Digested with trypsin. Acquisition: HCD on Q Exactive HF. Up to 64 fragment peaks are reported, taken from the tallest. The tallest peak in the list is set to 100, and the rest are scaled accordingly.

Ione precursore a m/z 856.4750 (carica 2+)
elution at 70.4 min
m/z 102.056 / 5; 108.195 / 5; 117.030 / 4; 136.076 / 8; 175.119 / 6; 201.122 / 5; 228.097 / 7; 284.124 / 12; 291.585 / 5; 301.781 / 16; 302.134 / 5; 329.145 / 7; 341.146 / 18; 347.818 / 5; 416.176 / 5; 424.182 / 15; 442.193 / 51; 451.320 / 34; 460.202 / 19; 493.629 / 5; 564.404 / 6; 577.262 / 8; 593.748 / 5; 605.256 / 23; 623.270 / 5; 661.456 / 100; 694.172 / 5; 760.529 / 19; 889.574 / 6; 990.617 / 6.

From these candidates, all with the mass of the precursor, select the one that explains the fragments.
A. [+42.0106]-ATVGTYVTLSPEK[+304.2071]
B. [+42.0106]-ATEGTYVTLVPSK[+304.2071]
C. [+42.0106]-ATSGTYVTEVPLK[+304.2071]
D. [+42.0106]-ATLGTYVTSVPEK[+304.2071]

The answer is C.

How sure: 0.99
Assignments: 451.320 y1, 564.404 y2, 661.456 y3, 760.529 y4, 889.574 y5, 990.617 y6, 302.134 b3, 460.202 b5, 623.270 b6, 284.124 b3-H2O, 341.146 b4-H2O, 442.193 b5-H2O, 605.256 b6-H2O, 201.122 int. VT, 102.056 immonium E, 136.076 immonium Y